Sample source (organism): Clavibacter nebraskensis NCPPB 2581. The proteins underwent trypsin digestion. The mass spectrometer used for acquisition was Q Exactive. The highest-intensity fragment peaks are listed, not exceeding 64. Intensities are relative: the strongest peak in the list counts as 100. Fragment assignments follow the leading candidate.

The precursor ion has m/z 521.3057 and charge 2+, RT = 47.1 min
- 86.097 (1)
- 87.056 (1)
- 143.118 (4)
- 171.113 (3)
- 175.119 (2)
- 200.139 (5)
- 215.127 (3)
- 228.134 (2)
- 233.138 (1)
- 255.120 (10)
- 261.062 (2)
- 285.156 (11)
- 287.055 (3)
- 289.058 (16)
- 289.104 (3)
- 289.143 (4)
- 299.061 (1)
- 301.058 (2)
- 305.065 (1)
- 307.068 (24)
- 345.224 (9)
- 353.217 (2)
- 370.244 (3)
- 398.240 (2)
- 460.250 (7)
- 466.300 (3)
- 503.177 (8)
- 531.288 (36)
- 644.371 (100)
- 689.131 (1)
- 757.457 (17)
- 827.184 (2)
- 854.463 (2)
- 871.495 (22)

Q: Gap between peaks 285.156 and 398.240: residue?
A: Taking the difference yields 113.084, in agreement with leucine or isoleucine (L/I), residue mass 113.084.

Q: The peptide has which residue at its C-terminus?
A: R (arginine).

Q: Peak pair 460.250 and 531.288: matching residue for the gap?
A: Spacing 71.038 -> alanine (A), residue mass 71.037.

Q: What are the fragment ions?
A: 175.12 is y1 +R, 345.22 is y3 +AV, 460.25 is y4 +D, 531.29 is y5 +A, 644.37 is y6 +L, 757.46 is y7 +I, 871.50 is y8 +N, 171.11 is b2 +GL, 285.16 is b3 +N, 398.24 is b4 +I, 143.12 is a2, 370.24 is a4, 200.14 is internal-LN-CO, 228.13 is internal-LN, 86.10 is immonium L/I, 87.06 is immonium N

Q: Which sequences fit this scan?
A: {"GLNILADAVR": "confident"}

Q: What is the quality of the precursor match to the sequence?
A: theoretical_mz=521.3062; error=-1.0 ppm.

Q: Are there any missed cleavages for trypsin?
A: No.

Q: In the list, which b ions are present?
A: b2, b3 and b4.

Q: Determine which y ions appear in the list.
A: y1, y3, y4, y5, y6, y7 and y8.